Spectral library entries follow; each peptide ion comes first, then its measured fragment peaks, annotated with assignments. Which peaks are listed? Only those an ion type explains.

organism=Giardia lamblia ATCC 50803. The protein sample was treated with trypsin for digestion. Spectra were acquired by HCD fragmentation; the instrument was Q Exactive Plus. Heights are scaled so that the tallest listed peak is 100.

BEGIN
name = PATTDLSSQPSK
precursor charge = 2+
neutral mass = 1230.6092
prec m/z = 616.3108
        m/z  norm. int.         ion
-----------------------------------
     86.097          86    imm(L/I)
     88.040          13      imm(D)
    101.071          42      imm(Q)
    129.102          90    y(1)-H2O
    130.086          38    y(1)-NH3
    141.102          91        a(2)
    147.113          83        y(1)
    169.097         100        b(2)
    234.144          24        y(2)
    270.144          29        b(3)
    331.197          77        y(3)
    486.217          15        b(5)
    607.311          41 precursor-H2O^2
    633.322          26        y(6)
    746.398          24        y(7)
    861.436          26        y(8)
    962.481          28        y(9)
   1063.525          55       y(10)
   1134.557          28       y(11)
END
Match probability: 0.99

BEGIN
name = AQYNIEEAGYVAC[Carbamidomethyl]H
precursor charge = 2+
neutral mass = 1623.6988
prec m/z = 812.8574
        m/z  norm. int.         ion
-----------------------------------
    136.076          84      imm(Y)
    156.077          43        y(1)
    172.108          27        a(2)
    183.077          26    b(2)-NH3
    200.103         100        b(2)
    316.107          23        y(2)
    387.145          43        y(3)
    486.214          24        y(4)
    777.334          30        y(7)
   1035.415          42        y(9)
END
Match probability: 0.99

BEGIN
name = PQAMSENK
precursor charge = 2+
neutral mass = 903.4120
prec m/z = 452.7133
        m/z  norm. int.         ion
-----------------------------------
     70.066          27      imm(P)
     84.045          18  imm(E-H2O)
     84.081          68  imm(K-NH3)
     87.056          16      imm(N)
    102.055          20      imm(E)
    129.102         100    y(1)-H2O
    130.087          17    y(1)-NH3
    147.112          19        y(1)
    226.119          18        b(2)
    261.157          12        y(2)
    515.228          25        b(5)
    644.270          13        b(6)
END
Match probability: 0.95

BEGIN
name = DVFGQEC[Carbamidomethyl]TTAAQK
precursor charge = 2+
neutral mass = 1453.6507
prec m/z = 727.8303
        m/z  norm. int.         ion
-----------------------------------
    101.071          34      imm(Q)
    102.055          16      imm(E)
    120.081         100      imm(F)
    129.102          69    y(1)-H2O
    130.086          15    y(1)-NH3
    133.043          22 imm(C(cam))
    147.113          45        y(1)
    186.088          14 internal-GQ
    187.107          70        a(2)
    205.097          12 internal-FG
    215.102          54        b(2)
    240.097          12 internal-QE-H2O
    258.109           6 internal-QE
    258.145          14    y(2)-NH3
    275.171          24        y(2)
    333.156          14 internal-FGQ
    346.209          25        y(3)
    362.171          14        b(3)
    417.246          22        y(4)
    509.737          13  y(9)-H2O^2
    518.290          14        y(5)
    612.270          15 y(11)-NH3^2
    619.337          18        y(6)
    620.781           7     y(11)^2
    779.368          32        y(7)
    908.409          41        y(8)
   1036.477          11        y(9)
   1076.471          11   y(10)-NH3
   1093.492          42       y(10)
   1240.555          18       y(11)
END
Match probability: 0.99